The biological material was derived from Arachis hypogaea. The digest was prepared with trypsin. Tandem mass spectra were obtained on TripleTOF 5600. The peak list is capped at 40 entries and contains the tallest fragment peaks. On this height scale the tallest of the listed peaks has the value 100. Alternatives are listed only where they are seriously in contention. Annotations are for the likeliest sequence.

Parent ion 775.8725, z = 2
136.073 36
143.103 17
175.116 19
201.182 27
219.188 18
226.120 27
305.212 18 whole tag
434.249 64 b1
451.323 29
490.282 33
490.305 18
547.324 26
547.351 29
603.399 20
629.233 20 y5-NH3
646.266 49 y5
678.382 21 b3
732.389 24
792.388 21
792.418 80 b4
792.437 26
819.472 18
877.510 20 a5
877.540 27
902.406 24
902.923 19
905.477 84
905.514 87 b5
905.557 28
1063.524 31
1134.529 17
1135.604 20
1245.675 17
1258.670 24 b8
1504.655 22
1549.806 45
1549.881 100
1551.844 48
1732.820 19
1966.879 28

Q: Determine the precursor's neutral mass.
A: The value is 1549.730 Da, the product of (m/z − 1.00728) and 2.

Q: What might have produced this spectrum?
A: [+304.2054]-ELMNLPQQC[+57.0215]N
Conf.: near certain

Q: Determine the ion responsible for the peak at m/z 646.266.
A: The ion y5 gives the peak at m/z 646.266; it corresponds to the last 5 residues (PQQCN), charge 1+.

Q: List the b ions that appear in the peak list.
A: b1, b3, b4, b5 and b8.

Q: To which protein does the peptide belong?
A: Conglutin (Q647G9), residues 120 to 129 (not unique: other genes encoding it, 1).

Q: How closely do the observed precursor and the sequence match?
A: The error is -14.9 ppm relative to the theoretical m/z of 775.8841.